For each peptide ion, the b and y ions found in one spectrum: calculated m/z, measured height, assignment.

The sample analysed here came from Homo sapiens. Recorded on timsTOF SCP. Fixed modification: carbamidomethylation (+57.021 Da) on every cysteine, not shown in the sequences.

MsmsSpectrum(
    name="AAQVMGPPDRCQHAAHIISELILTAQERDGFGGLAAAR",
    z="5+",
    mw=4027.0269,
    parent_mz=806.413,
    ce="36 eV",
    masses=[271.1401, 317.1932, 370.2085, 388.2303, 501.2490, 501.3144, 512.2557, 545.7913, 558.2704, 558.3358, 610.3126, 615.3573, 674.3419, 709.8604, 724.8297, 752.3760, 760.3483, 760.3842, 795.8668, 816.9263, 819.4471, 864.3963, 873.4683, 920.9383, 930.0103, 977.4803, 1020.9964, 1038.0476, 1085.5177],
    heights=[41, 14, 41, 12, 8, 8, 17, 19, 16, 13, 18, 18, 21, 19, 15, 3, 27, 100, 16, 21, 25, 15, 26, 21, 13, 19, 13, 18, 3],
    label=["b3+", "y3+", "b4+", "y4+", "b5+", "y5+", "b10++", "y11++", "b6+", "y6+", "y12++", "y7+", "y13++", "y14++", "b13++", "b8+", "b14++", "y15++", "b15++", "y16++", "y9+", "b16++", "y17++", "b17++", "y18++", "b18++", "b19++", "y20++", "b20++"]
)

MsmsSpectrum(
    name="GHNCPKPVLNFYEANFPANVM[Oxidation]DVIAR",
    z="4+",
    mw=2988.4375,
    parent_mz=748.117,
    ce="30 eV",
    masses=[359.2401, 458.3085, 469.1612, 551.2897, 559.2822, 573.3355, 624.8239, 632.8164, 714.3481, 720.3709, 778.8694, 814.3879, 819.4393, 871.4094, 890.4301, 933.4822, 944.9436, 1003.5142, 1101.5721, 1264.6255],
    heights=[75, 38, 89, 85, 60, 65, 71, 100, 72, 31, 62, 54, 36, 58, 94, 56, 90, 12, 35, 71],
    label=["y3+", "y4+", "b4+", "y10++", "b10++", "y5+", "y11++", "b11++", "b12++", "y6+", "b13++", "b14++", "y7+", "b15++", "b8+", "y8+", "b16++", "b9+", "y10+", "b11+"]
)

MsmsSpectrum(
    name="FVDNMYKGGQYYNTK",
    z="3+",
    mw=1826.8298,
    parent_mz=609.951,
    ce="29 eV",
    masses=[247.1441, 362.2034, 476.2140, 525.2667, 529.7669, 570.7607, 607.2545, 611.2986, 652.2924, 676.8188, 688.3301, 733.8241, 733.8403, 791.3538, 816.3887, 840.8879, 841.3694, 873.4101, 930.4316, 1221.5898],
    heights=[50, 72, 14, 63, 34, 46, 16, 100, 56, 69, 40, 48, 26, 68, 36, 46, 53, 58, 36, 6],
    label=["b2+", "y3+", "b4+", "y4+", "y9++", "b10++", "b5+", "y10++", "b11++", "y11++", "y5+", "b12++", "y12++", "y13++", "y6+", "y14++", "b14++", "y7+", "y8+", "y10+"]
)

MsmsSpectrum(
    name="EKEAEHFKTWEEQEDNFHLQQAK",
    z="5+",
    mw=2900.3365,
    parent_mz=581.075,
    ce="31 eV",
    masses=[346.2085, 362.7086, 387.1874, 458.2245, 474.2671, 493.2643, 550.7722, 550.7778, 587.3511, 615.2991, 643.8118, 679.3284, 724.3260, 724.4100, 743.8497, 871.3945, 871.4785],
    heights=[39, 100, 15, 48, 61, 40, 65, 53, 22, 25, 37, 26, 22, 45, 18, 26, 19],
    label=["y3+", "y6++", "b3+", "b4+", "y4+", "y8++", "b9++", "y9++", "y5+", "y10++", "b10++", "y11++", "b6+", "y6+", "y12++", "b7+", "y7+"]
)

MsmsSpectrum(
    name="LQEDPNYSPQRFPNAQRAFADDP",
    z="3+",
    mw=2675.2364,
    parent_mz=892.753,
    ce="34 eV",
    masses=[231.0975, 242.1499, 371.1925, 486.2195, 697.3151, 860.3785, 865.4239, 908.9399, 947.4105, 990.4639, 1047.4930, 1096.0194],
    heights=[89, 90, 100, 62, 36, 36, 89, 59, 70, 81, 95, 58],
    label=["y2+", "b2+", "b3+", "b4+", "b6+", "b7+", "y15++", "y16++", "b8+", "y9+", "y18++", "y19++"]
)

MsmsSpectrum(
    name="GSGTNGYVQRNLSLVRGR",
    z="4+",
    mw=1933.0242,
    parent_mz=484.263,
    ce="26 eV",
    masses=[232.1404, 300.7007, 400.7587, 600.3940, 649.3942, 730.9258, 759.4366, 816.4581],
    heights=[100, 67, 96, 11, 84, 64, 79, 66],
    label=["y2+", "y5++", "y7++", "y5+", "y11++", "y12++", "y13++", "y14++"]
)